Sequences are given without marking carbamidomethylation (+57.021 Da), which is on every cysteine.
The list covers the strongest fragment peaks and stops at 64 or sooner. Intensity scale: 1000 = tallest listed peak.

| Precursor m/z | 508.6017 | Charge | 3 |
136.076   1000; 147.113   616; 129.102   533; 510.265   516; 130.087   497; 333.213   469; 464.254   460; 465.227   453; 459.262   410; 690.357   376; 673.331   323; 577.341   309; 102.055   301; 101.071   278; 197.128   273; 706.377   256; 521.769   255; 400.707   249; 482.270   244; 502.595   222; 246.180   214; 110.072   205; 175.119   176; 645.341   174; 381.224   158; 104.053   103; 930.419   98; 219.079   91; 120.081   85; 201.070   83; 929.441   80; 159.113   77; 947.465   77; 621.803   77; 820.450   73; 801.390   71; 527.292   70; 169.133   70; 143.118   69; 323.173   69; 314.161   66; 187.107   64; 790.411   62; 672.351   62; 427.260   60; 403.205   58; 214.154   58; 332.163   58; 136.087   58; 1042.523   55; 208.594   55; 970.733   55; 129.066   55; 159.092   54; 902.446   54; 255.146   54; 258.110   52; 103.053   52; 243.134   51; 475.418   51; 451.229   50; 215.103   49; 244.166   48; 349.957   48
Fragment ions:
101.07  a1
102.06  imm(E)
104.05  imm(M)
129.10  y1-H2O
130.09  y1-NH3
136.08  imm(Y)
147.11  y1
159.11  internal-SV-CO
187.11  internal-SV
201.07  internal-MS-H2O
214.15  a2
219.08  internal-MS
243.13  internal-EL
246.18  y2
255.15  b4-H2O²⁺
258.11  internal-QE
332.16  internal-LMS
333.21  y3
381.22  b3-NH3
400.71  b6-H2O²⁺
464.25  y4
465.23  b7-H2O²⁺
502.60  parent-H2O³⁺
510.27  b4-NH3
521.77  b8-H2O²⁺
527.29  b4
577.34  y5
672.35  b5-H2O
673.33  b5-NH3
690.36  b5
706.38  y6
801.39  b6-NH3
929.44  b7-H2O
930.42  b7-NH3
947.47  b7
1042.52  b8-H2O
Proposed sequence: QLREYQELMSVK
P(correct): 0.99
Elemental formula: C66H110N18O21S | Monoisotopic mass: 1522.7814 Da | Precursor error: +1.2 ppm | Explained intensity: 76% | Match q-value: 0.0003 | Species: Homo sapiens | Measured neutral mass: 1522.783 Da

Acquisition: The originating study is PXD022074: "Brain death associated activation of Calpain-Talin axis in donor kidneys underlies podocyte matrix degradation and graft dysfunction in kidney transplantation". The biological material was derived from Homo sapiens. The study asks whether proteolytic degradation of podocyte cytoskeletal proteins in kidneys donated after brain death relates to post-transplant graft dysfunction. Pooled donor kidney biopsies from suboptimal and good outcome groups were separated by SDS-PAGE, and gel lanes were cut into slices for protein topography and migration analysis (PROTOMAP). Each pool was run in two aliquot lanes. The sample: run type: fraction series; material: kidney cortex biopsy, pooled; fraction: gel slice 13. Digestion was done with trypsin. The mass spectrometer used for acquisition was Q Exactive HF.